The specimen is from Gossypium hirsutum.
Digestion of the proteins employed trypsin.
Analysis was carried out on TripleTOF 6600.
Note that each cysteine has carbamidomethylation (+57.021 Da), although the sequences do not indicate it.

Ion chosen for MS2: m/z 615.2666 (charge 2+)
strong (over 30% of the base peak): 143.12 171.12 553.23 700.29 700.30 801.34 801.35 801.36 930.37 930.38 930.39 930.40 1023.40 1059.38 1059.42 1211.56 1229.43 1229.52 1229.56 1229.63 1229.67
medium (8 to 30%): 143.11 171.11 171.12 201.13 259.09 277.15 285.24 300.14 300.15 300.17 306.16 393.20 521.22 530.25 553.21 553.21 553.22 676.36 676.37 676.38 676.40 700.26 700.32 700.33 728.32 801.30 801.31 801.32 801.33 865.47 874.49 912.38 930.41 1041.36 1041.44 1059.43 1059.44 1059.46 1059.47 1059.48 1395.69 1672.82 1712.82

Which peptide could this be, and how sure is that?
GLEETFCSMR
Confidence: confident

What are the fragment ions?
  801.34 y6
  930.38 y7
  1059.42 y8
  143.12 a2
  700.29 y5
  530.25 b5
  553.22 y4
  171.11 b2
  521.22 y8-H2O++
  912.38 y7-H2O
  300.15 b3
  306.16 y2

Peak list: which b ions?
b2, b3 and b5.

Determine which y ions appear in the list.
y2, y4, y5, y6, y7 and y8.